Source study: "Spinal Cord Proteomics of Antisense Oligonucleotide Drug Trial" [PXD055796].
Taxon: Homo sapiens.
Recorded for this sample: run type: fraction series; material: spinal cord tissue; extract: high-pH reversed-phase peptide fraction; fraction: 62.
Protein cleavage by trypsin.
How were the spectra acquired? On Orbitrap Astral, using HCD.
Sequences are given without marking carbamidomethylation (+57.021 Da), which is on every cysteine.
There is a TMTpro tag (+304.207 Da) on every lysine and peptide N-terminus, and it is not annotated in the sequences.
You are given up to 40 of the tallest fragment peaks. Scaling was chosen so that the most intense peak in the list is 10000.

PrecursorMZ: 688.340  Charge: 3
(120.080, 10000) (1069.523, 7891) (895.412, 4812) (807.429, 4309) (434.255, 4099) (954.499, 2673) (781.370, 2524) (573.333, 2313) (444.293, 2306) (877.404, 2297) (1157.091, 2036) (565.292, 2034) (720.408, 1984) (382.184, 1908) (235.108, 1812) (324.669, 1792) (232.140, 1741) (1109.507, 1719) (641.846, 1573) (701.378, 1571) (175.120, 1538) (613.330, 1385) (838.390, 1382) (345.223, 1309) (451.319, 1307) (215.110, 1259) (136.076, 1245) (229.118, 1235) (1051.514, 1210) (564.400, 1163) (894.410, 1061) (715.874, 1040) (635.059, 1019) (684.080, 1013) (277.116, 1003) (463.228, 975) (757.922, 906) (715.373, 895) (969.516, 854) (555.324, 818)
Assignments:
y1 +R	175.120
y2 +G	232.140
y3 +I	345.223
y4 +V	444.293
y5 +E	573.333
y6 +F	720.408
y7 +S	807.429
y8 +F	954.499
y9 +D	1069.523
b1 +E	434.255
b2 +M	565.292
b4 +TD	781.370
b5 +G	838.390
b6 +G	895.412
b8 +VD	1109.507
y2-NH3	215.110
y5-H2O	555.324
y9-H2O	1051.514
b6-H2O	877.404
internal EV	229.118
internal FS	235.108
internal FE	277.116
imm(F)	120.080
Top hit: EMTDGGVDFSFEVIGR
Confidence: high, 99%
PTMs: only the fixed ones
Molecular formula: C84[13C]7H140N20[15N]2O30S
Monoisotopic mass: 2062.0002 Da
Matched intensity: 74%
Bond coverage: 14 of 15
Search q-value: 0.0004
Precursor neutral mass: 2061.998 Da